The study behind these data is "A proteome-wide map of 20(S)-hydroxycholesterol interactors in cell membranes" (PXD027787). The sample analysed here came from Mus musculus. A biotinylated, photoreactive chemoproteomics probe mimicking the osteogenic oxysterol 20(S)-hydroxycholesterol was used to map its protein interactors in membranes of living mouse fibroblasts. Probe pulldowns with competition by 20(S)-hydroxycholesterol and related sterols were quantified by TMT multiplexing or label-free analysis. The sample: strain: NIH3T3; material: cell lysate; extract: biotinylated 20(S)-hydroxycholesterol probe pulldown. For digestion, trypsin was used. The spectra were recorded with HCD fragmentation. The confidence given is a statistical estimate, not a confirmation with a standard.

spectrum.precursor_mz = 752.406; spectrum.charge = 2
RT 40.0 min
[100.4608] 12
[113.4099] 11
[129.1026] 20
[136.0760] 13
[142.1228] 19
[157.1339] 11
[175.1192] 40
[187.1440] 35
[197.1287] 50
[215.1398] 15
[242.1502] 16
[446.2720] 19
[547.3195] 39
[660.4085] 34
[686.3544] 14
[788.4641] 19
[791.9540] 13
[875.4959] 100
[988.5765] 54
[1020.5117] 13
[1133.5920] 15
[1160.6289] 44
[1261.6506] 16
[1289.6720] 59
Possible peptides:
1. ITEGDLSQLTASIR	firm, 99%
PTMs: none
Chemical formula: C63H110N18O24
Explained intensity: 77%
Protein: Filamin-C (Flnc, Q8VHX6)
Residues: 1970-1983
Observed mass: 1502.797 Da
Annotated peaks: y8 875.50; y12 1289.67; y9 988.58; b2-H2O 197.13; y11 1160.63; y1 175.12; y5 547.32; a2 187.14; y6 660.41; y4 446.27; y7 788.46; QL internal 242.15; b2 215.14